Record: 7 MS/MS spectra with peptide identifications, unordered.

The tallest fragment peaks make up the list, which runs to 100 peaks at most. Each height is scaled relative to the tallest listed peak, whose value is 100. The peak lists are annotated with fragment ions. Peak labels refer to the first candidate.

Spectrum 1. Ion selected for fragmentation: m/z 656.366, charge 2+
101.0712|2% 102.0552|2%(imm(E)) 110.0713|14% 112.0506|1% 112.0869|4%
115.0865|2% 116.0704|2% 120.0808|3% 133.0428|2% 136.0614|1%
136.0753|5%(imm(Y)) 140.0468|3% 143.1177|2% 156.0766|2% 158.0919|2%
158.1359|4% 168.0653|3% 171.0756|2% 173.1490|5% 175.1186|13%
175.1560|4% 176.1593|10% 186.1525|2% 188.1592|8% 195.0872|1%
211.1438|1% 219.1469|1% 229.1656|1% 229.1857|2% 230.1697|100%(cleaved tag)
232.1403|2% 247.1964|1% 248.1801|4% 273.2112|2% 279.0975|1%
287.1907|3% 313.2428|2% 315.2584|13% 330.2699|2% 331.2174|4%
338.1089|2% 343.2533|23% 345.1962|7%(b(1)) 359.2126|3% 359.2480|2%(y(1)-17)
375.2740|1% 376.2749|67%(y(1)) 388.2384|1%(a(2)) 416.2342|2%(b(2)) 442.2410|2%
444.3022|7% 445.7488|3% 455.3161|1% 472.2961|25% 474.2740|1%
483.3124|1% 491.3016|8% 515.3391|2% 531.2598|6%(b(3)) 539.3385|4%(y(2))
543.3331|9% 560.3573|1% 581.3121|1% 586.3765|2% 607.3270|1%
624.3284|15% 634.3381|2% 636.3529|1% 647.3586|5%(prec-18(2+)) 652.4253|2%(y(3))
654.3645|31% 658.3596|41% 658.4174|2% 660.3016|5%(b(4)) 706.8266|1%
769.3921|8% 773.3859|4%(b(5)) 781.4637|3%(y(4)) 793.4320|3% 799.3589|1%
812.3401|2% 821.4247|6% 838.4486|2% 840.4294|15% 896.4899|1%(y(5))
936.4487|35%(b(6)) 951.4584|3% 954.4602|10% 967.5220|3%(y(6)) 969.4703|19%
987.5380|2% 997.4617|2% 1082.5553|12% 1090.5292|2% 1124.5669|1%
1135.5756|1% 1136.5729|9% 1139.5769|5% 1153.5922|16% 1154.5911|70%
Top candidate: (tmt)-DADELYK(tmt)
Certainty: 0.98
Backbone bonds with an ion: 6 of 6
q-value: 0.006

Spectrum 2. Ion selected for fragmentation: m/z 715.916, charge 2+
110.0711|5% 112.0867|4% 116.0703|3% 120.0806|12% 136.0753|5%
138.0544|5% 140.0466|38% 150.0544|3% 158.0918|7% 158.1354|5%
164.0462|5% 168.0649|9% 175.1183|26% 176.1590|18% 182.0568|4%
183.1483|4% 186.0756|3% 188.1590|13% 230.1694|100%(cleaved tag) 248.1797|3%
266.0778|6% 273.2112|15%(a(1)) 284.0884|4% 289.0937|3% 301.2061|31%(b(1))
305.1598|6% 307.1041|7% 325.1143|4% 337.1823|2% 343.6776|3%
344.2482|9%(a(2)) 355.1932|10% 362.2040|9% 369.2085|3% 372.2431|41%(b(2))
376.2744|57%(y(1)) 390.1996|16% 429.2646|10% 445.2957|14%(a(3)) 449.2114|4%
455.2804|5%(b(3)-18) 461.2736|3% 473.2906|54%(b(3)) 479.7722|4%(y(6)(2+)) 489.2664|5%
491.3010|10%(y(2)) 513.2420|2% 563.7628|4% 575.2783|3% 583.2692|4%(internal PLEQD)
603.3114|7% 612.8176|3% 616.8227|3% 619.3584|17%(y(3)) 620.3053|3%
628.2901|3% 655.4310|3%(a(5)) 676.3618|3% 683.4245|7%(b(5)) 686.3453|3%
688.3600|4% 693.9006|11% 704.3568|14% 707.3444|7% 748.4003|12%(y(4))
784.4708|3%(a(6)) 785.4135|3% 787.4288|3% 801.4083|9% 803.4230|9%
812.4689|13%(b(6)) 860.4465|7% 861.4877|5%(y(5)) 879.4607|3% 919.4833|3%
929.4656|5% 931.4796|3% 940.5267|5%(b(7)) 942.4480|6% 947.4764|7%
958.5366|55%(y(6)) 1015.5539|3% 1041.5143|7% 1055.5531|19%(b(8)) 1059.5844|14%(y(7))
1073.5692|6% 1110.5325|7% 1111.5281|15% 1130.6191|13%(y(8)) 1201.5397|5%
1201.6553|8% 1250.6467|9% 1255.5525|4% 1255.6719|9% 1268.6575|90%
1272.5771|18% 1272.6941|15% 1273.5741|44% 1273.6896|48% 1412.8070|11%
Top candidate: (tmt)-AATPLEQDK(tmt)
Certainty: 0.99
Backbone bonds with an ion: 8 of 8
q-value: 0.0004

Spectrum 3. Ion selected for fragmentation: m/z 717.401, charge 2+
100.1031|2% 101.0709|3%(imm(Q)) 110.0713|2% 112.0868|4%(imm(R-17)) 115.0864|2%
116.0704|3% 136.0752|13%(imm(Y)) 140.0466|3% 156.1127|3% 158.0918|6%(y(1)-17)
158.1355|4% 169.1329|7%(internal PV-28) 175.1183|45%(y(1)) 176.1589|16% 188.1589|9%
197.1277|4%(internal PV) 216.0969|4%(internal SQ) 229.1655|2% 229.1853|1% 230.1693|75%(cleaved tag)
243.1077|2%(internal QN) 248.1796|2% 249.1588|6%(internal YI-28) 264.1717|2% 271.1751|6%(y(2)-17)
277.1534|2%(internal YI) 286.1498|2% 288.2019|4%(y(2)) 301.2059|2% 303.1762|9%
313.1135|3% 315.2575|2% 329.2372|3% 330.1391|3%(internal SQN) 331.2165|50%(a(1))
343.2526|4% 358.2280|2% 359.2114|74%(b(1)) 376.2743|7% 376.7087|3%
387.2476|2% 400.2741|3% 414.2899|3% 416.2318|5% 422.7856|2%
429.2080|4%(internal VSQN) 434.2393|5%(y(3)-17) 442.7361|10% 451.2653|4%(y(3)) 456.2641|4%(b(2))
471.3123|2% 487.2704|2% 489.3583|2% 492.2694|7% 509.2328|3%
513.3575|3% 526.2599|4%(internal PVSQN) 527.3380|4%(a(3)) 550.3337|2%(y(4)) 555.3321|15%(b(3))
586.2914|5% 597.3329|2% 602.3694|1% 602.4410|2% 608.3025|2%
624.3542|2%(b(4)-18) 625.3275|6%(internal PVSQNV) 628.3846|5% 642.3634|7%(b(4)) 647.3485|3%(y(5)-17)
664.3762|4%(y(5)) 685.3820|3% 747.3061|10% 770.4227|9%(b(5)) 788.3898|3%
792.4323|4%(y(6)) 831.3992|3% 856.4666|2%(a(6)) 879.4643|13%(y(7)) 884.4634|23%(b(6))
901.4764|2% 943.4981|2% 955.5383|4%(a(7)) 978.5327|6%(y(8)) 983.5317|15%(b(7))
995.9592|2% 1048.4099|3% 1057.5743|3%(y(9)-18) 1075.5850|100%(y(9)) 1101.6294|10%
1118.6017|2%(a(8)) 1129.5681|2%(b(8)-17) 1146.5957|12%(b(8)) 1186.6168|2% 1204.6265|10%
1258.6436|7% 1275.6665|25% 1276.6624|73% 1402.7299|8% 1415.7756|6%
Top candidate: (tmt)-EPVSQNVYIR
Certainty: 0.99
Backbone bonds with an ion: 9 of 9
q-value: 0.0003

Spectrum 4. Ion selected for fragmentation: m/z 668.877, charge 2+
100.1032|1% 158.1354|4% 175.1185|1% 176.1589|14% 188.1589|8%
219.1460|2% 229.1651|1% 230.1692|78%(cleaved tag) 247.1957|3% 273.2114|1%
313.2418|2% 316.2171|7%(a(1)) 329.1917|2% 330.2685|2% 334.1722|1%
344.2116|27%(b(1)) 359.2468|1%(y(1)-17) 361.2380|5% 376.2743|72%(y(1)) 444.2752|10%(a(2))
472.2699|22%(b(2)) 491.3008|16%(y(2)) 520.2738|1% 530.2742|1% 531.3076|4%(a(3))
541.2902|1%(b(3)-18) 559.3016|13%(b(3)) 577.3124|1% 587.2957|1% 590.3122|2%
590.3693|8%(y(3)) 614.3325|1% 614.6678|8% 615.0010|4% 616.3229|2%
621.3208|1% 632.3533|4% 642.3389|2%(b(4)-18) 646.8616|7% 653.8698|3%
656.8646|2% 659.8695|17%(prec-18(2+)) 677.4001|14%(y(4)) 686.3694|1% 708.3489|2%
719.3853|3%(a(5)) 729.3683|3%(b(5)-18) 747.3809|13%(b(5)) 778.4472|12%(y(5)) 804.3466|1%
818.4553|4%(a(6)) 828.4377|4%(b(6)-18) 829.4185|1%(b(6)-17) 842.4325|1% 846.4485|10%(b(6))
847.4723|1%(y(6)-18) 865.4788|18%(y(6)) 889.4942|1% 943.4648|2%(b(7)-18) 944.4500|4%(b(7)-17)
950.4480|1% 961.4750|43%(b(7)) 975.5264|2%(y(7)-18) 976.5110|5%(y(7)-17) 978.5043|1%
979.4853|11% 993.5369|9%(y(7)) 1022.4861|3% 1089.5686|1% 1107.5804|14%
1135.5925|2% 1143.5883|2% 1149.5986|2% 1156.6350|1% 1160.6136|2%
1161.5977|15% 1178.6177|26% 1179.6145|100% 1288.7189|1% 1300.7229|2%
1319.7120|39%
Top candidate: (tmt)-NQSTSVDK(tmt)
Certainty: 0.99
Backbone bonds with an ion: 7 of 7
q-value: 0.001

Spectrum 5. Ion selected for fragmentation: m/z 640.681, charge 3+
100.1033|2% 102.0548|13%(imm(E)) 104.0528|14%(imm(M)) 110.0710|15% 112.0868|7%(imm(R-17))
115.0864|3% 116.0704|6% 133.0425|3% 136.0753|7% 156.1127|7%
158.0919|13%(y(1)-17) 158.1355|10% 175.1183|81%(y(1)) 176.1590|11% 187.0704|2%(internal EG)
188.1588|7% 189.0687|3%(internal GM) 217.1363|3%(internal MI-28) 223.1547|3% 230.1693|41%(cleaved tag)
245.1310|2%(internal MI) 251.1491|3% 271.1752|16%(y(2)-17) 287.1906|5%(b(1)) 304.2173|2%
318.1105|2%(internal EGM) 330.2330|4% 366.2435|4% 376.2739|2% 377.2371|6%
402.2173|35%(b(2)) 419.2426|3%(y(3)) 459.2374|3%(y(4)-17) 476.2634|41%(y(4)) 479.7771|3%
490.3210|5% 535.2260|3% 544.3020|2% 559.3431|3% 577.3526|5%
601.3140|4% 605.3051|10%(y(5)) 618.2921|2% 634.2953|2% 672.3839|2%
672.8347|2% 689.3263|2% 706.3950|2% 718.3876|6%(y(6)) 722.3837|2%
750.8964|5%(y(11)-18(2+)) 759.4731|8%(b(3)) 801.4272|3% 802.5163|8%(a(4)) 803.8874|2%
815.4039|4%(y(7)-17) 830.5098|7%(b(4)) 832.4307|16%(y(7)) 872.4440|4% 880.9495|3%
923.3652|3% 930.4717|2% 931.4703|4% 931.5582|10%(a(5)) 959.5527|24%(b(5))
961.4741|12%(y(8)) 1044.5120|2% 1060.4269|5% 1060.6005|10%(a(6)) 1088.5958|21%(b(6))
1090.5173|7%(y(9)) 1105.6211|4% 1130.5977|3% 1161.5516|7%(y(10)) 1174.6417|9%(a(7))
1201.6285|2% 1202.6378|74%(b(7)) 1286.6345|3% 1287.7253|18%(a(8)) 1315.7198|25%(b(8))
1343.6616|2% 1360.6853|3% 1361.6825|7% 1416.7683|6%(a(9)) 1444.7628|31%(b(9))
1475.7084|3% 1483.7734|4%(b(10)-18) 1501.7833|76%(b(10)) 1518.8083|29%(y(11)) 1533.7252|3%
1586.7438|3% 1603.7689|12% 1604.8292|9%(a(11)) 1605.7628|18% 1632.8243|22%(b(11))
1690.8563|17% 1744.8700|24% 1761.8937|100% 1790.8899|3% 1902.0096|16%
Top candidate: (tmt)-GDK(tmt)AEENIEGMIR
Certainty: 0.99
Backbone bonds with an ion: 12 of 12
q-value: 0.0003

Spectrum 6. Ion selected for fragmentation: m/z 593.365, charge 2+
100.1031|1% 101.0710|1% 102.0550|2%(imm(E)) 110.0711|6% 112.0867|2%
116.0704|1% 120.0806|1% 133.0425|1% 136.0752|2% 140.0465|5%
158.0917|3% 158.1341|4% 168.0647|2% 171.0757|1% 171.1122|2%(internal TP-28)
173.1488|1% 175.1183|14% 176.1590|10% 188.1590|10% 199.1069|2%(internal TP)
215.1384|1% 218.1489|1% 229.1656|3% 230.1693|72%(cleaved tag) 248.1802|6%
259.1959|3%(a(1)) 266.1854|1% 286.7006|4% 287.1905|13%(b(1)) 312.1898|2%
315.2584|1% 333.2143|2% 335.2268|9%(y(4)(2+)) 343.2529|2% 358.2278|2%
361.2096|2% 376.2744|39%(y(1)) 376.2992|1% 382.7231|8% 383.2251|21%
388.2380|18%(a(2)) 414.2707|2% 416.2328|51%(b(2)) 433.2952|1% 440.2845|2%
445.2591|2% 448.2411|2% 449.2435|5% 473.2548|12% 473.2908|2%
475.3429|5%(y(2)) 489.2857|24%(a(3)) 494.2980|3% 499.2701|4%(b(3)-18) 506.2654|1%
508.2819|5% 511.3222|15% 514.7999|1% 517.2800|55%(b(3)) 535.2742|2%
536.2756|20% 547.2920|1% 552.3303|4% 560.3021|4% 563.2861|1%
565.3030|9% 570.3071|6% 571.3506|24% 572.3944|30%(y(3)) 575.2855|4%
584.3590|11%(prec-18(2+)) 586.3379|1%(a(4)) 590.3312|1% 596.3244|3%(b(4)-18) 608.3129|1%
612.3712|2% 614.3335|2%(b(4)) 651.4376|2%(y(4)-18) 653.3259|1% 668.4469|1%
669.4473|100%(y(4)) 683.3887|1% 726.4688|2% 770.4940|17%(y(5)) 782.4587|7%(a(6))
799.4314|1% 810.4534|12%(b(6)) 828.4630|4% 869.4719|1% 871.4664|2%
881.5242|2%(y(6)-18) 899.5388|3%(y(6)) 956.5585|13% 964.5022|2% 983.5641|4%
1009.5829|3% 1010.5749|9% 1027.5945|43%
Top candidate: (tmt)-GETPPVK(tmt)
Certainty: 0.99
Backbone bonds with an ion: 6 of 6
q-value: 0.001

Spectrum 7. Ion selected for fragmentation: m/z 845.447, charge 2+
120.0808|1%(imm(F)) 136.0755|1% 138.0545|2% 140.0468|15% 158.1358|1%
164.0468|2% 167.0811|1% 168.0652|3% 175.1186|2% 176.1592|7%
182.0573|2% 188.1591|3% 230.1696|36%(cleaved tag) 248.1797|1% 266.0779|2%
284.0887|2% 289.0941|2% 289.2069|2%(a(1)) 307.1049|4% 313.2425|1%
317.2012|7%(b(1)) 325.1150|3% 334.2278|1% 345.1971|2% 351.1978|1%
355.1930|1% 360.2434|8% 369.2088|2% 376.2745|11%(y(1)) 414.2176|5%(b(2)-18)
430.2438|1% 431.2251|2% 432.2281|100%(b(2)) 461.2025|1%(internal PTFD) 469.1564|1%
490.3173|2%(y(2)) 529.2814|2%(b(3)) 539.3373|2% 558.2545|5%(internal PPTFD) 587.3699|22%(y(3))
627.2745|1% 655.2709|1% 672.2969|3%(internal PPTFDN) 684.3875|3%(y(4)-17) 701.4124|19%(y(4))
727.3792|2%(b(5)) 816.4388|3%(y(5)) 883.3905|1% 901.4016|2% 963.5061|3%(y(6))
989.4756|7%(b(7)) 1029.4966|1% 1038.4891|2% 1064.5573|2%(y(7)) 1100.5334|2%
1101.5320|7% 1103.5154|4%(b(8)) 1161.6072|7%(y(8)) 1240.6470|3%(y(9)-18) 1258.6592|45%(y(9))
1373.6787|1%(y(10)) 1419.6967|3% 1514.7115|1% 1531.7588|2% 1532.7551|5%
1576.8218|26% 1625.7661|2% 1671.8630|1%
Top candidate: (tmt)-SDPPTFDNPNK(tmt)
Certainty: 0.99
Backbone bonds with an ion: 10 of 10
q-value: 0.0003

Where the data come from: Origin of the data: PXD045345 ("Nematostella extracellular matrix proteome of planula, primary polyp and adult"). The biological material was derived from Nematostella vectensis. The protein sample was treated with trypsin for digestion. Data were collected on Q Exactive.